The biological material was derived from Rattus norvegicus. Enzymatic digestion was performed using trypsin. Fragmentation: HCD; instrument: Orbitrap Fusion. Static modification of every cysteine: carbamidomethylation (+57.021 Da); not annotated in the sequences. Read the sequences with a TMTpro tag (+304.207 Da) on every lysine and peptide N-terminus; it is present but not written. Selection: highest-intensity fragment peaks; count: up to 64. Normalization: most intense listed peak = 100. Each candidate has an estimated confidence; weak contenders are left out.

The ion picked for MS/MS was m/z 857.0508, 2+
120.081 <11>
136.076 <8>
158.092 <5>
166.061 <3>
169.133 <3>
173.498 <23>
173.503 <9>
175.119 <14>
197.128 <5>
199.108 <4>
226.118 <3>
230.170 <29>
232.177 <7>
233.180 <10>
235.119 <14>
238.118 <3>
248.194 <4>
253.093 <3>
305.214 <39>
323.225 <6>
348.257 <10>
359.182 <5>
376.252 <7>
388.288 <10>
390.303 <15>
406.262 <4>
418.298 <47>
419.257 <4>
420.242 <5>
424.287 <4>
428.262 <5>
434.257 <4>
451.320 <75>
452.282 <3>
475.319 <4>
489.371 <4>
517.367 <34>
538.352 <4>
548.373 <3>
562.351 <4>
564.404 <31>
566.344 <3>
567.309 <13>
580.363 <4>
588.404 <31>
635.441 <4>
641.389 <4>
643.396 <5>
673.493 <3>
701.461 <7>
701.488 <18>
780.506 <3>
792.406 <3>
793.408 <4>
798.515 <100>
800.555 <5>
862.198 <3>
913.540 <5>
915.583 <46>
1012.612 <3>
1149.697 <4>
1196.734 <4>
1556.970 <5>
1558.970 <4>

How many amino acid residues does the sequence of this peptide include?
Its length is 10 residues.

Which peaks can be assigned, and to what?
451.320 (y(1) +K), 564.404 (y(2) +I), 701.461 (y(3) +H), 798.515 (y(4) +P), 913.540 (y(5) +D), 1012.612 (y(6) +V), 1196.734 (y(8) +AI), 418.298 (b(1) +L), 517.367 (b(2) +V), 588.404 (b(3) +A), 701.488 (b(4) +I), 800.555 (b(5) +V), 915.583 (b(6) +D), 1149.697 (b(8) +PH), 780.506 (y(4)-18), 566.344 (b(8)-18^2), 390.303 (a(1)), 489.371 (a(2)), 673.493 (a(4)), 235.119 (int. PH), 305.214 (cleaved tag)

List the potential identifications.
  LVAIVDPHIK (prob. 0.99)

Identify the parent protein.
Glucosidase II alpha subunit (Ganab, D3ZAN3), residues 485 to 494 (other genes whose proteins hold it: 1).